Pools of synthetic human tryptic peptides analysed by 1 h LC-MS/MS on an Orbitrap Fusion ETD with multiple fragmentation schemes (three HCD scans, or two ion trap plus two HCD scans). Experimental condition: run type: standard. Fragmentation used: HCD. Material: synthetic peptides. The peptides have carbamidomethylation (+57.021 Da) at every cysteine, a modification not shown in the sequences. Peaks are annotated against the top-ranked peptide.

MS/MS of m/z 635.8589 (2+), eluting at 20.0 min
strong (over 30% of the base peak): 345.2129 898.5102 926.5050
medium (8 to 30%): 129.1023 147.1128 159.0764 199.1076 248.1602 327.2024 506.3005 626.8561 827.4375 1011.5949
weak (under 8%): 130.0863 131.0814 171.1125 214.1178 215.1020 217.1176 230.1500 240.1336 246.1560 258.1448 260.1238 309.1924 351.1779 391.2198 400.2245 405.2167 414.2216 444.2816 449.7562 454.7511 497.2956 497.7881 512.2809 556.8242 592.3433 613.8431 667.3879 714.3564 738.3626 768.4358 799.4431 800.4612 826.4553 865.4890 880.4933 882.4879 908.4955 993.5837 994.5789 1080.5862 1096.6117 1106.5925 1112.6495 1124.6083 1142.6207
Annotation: b9 = 926.5050, y3 = 345.2129, a9 = 898.5102, y1 = 147.1128, b8 = 827.4375, y9 = 1011.5949, y2 = 248.1602, y9++ = 506.3005, y3-H2O = 327.2024, int(TP) = 199.1076, precursor-H2O++ = 626.8561, b2 = 159.0764, y1-H2O = 129.1023, y10++ = 556.8242, y1-NH3 = 130.0863, b11 = 1124.6083, b3 = 260.1238, int(PNRSLV) = 667.3879, int(TP-CO) = 171.1125, a8 = 799.4431, y4 = 444.2816, y2-H2O = 230.1500, b9-H2O = 908.4955, a2 = 131.0814, a11 = 1096.6117, y9-NH3++ = 497.7881, b7 = 714.3564, y10 = 1112.6495, b8-H2O++ = 405.2167, b11-H2O = 1106.5925, b8++ = 414.2216, b9-H2O++ = 454.7511, y9-H2O = 993.5837, y9-H2O++ = 497.2956, b10++ = 512.2809, y11++ = 592.3433
Matches:
- SATPNRSLVPTK | 99%
Formula: C54H95N17O18
Residues the ladder does not order: P4-S7